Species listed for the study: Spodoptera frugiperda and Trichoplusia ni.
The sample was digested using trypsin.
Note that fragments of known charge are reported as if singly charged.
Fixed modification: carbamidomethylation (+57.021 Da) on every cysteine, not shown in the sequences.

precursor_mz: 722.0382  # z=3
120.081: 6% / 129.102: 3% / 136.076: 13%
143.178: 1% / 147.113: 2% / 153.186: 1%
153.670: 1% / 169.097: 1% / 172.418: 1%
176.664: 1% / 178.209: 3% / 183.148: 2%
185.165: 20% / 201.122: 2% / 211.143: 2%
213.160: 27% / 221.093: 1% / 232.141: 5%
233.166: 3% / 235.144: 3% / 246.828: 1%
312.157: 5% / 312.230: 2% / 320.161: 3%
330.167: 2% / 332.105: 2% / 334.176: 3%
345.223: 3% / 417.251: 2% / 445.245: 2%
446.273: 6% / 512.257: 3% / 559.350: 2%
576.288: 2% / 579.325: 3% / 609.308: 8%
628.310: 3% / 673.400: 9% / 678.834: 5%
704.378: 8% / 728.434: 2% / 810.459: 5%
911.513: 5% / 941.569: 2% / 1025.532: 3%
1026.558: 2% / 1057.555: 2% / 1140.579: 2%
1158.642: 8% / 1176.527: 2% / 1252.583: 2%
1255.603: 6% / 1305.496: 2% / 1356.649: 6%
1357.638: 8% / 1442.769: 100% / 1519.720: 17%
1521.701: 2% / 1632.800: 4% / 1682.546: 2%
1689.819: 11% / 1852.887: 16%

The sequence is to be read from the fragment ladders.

Taking the precursor at m/z 722.0382 with its charge of 3+, we get a neutral mass of 2163.093 Da.

y series (read from the C-terminus; start 19.018, water plus a proton):
y2 232.141: +213.123 = possibly G + R, or N + V (order not shown)
y3 345.223: +113.082 = L/I
y4 446.273: +101.050 = T
y5 559.350: +113.077 = L/I
y6 673.400: +114.050 = N
y7 810.459: +137.059 = H
y8 911.513: +101.054 = T
y10 1140.579: +229.066 = possibly D + N (order not shown)
y11 1255.603: +115.024 = D
y12 1356.649: +101.046 = T
y13 1519.720: +163.071 = Y
y14 1632.800: +113.080 = L/I
y15 1689.819: +57.019 = G
y16 1852.887: +163.068 = Y
Going from the last y ion to the whole peptide (MH+): 311.21 = a gap, left open

b-ion ladder, read starting at the N-terminus, from a single proton (1.007):
b2 213.160: +212.153 = possibly L/I + V (order not shown)
b3 312.230: +99.070 = V

Combined: [212.153]VYGLYTD[229.066]THNLTL[213.123]. These steps give only the mass of each gap. I and L are not distinguished.

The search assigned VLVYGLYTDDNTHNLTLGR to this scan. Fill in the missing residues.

The gap of 212.153 is VL, calculated 212.152.
The gap of 229.066 is DN, calculated 229.070.
The gap of 213.123 is GR, calculated 213.123.
Its calculated mass is 2163.096 Da, and the precursor gives 2163.093.

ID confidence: 99%
Matched peaks: 136.076 [imm Y] | 185.165 [a2] | 213.160 [b2] | 221.093 [int(YG)] | 232.141 [y2] | 312.230 [b3] | 320.161 [int(VYG)] | 334.176 [int(YGL)] | 345.223 [y3] | 446.273 [y4] | 559.350 [y5] | 628.310 [y11++] | 673.400 [y6] | 678.834 [y12++] | 810.459 [y7] | 911.513 [y8] | 1140.579 [y10] | 1255.603 [y11] | 1356.649 [y12] | 1519.720 [y13] | 1632.800 [y14] | 1689.819 [y15] | 1852.887 [y16]